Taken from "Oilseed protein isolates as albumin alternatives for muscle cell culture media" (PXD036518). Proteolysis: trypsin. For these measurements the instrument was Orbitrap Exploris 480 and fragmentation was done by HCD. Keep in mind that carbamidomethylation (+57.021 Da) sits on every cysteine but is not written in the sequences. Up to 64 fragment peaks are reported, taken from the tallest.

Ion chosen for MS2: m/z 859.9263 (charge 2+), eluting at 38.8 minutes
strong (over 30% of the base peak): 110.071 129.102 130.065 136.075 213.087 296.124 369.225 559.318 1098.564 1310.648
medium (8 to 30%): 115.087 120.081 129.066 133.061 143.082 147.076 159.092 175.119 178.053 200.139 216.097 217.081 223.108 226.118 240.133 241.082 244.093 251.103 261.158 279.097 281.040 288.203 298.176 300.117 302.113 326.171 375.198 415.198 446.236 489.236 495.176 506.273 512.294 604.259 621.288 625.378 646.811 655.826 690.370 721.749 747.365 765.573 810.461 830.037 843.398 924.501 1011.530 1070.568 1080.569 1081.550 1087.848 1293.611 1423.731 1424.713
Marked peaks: {"y1 +N": 133.061, "y2 +Y": 296.124, "y5 +PDI": 621.288, "b4": 512.294, "b5 +I": 625.378, "b7 +GQ": 810.461, "b8 +N": 924.501, "b9 +S": 1011.530, "b9++": 506.273, "b10 +S": 1098.564, "b12 +PD": 1310.648, "b12++": 655.826, "b13 +I": 1423.731, "y2-NH3": 279.097, "y5-NH3": 604.259, "b12-NH3": 1293.611, "a10": 1070.568, "internal SPD": 300.117, "internal PDI": 326.171, "internal PDIY": 489.236, "Y immonium": 136.075}
First choice: LRQNIGQNSSPDIYN (99%)
Mods: none; Elemental formula: C72H115N23O26; Share of listed intensity explained: 41%; Backbone bonds with an ion: 9 of 14; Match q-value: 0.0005; Observed mass: 1717.838 Da; Peptide ends: one end was not made by the enzyme; Order taken from the database: L1-N4, G6-Q7, P11-D12